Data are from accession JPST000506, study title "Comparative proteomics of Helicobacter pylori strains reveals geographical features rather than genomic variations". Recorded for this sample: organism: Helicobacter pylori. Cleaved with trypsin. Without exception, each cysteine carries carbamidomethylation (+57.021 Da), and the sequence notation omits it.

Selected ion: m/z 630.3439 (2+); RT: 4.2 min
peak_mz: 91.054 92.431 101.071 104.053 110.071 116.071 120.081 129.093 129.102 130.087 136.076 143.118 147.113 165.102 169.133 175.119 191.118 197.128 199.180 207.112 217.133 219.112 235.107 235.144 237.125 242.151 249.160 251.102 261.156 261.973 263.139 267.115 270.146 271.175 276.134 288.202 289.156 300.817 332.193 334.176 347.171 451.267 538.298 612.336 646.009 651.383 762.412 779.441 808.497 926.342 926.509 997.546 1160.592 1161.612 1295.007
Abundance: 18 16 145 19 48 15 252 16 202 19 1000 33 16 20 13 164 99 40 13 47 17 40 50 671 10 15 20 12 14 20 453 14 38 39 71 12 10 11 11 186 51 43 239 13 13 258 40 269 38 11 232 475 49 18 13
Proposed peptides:
  VYAFQISYLR: confident
Formula: C61H90N14O15; Share of listed intensity explained: 86%; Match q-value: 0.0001; Precursor neutral mass: 1258.673 Da
Peak identities:
136.076 imm. Y
235.144 a2
997.546 y8
263.139 b2
779.441 y6
651.383 y5
120.081 imm. F
538.298 y4
926.509 y7
334.176 b3
175.119 y1
101.071 imm. Q
191.118 internal AF-CO
276.134 internal FQ
347.171 internal AFQ
235.107 internal YA
207.112 internal YA-CO
451.267 y3
219.112 internal AF
762.412 y6-NH3
271.175 y2-NH3
242.151 internal QI
251.102 internal SY
288.202 y2